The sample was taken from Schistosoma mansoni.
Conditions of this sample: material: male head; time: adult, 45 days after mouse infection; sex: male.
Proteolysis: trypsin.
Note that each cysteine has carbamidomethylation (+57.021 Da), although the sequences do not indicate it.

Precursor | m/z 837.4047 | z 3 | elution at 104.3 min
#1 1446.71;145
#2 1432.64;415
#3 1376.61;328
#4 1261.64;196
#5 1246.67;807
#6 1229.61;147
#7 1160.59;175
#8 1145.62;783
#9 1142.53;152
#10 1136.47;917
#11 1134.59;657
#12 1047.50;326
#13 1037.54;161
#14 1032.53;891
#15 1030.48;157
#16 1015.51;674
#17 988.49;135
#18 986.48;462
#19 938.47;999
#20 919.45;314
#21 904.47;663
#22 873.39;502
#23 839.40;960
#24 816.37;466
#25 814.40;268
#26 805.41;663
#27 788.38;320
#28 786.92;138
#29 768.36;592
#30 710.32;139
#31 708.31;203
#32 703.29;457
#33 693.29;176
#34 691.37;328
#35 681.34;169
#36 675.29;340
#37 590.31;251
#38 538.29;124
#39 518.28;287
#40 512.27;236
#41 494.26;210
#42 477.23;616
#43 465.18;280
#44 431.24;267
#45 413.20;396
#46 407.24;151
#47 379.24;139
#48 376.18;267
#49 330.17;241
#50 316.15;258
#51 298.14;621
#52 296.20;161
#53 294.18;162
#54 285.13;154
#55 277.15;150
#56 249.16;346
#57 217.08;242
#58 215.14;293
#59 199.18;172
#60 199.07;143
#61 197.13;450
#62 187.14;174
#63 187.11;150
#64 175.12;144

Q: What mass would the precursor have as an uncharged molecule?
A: 2509.192 Da [(m/z − 1.00728) × 3].

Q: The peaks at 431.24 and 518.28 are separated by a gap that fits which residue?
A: The residue matching the gap of 87.04 is serine (S), residue mass 87.03.

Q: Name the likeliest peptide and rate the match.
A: IYECHIGISSSEPVVASYSHFK
Chance of being right: 99%
Close rivals: nothing close

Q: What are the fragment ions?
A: a2 at 249.16, b2 at 277.15, y2 at 294.18, int(PVV) at 296.20, int(SEPV) at 413.20, y3 at 431.24, y4 at 518.28, a5 at 675.29, y5 at 681.34, b5 at 703.29, y6 at 768.36, a6 at 788.38, b6 at 816.37, y7 at 839.40, b7 at 873.39, y17 2+ at 904.47, y8 at 938.47, b8 at 986.48, y9 at 1037.54, y10 at 1134.59, b10-H2O at 1142.53, b12 at 1376.61
Likely also present: VSELTIQVNTLTNDK (2+), giving b2 at 187.11, b3 at 316.15, y3 at 376.18, y4 at 477.23, y5 at 590.31, y6 at 691.37, y7 at 805.41, y9 at 1032.53, y10 at 1145.62, y11 at 1246.67